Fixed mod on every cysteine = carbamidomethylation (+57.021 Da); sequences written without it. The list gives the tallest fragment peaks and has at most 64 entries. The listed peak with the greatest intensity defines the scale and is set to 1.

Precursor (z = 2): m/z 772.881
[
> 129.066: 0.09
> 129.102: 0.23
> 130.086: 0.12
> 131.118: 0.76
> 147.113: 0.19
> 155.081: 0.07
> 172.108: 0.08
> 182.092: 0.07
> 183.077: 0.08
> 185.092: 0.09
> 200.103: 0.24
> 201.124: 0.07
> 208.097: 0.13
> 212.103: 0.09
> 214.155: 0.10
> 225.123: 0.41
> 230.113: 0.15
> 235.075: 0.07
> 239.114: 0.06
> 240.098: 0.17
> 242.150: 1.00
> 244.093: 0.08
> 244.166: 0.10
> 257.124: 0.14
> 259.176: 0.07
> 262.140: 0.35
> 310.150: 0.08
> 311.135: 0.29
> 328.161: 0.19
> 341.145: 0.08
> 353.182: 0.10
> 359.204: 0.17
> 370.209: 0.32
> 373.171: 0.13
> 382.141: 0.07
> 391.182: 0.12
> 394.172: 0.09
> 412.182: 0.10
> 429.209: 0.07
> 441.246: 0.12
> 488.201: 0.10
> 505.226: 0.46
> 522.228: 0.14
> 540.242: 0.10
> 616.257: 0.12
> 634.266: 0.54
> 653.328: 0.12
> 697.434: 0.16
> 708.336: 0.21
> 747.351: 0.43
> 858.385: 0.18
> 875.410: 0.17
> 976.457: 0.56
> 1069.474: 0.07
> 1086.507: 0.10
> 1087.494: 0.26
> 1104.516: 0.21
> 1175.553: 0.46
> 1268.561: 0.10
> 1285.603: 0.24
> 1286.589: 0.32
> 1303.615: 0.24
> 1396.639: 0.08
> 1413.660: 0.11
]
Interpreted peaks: 147.11: y1, 262.14: y2, 391.18: y3, 505.23: y4, 634.27: y5, 747.35: y6, 875.41: y7, 976.46: y8, 1104.52: y9, 1175.55: y10, 1303.62: y11, 242.15: b2, 370.21: b3, 441.25: b4, 129.10: y1-H2O, 130.09: y1-NH3, 373.17: y3-H2O, 488.20: y4-NH3, 616.26: y5-H2O, 858.39: y7-NH3, 1086.51: y9-H2O, 1087.49: y9-NH3, 1285.60: y11-H2O, 1286.59: y11-NH3, 1413.66: y12-H2O, 225.12: b2-NH3, 353.18: b3-NH3, 653.33: b6-NH3, 214.16: a2, 172.11: QA-CO internal, 200.10: QA internal, 212.10: QT-H2O internal, 230.11: QT internal, 244.09: EN internal, 257.12: QQ internal, 328.16: QQA internal, 429.21: QAQT internal
Suggested sequence: LQQAQTQIENEDK (confidence 99%)
Formula: C63H105N19O26; Explained intensity: 71%; Backbone bonds with an ion: 11 of 12; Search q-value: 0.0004; Source protein: Exosome complex component 10 homolog (LOC118264918, A0A9R0CYH7); Species: Spodoptera frugiperda; Precursor neutral mass: 1543.747 Da; Order not fixed by the main ion series: L1-Q2

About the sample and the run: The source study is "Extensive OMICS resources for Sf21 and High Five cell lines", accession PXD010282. Species in the dataset: Spodoptera frugiperda and Trichoplusia ni. The sample: strain: Sf21; material: cells; extract: tryptic peptides, high pH reversed-phase prefractionated; method: MaxQuant Andromeda peak list, HCD FTMS. The digest was prepared with trypsin. Peaks come from MaxQuant's processed lists, in which most multiply charged fragments are given as 1+.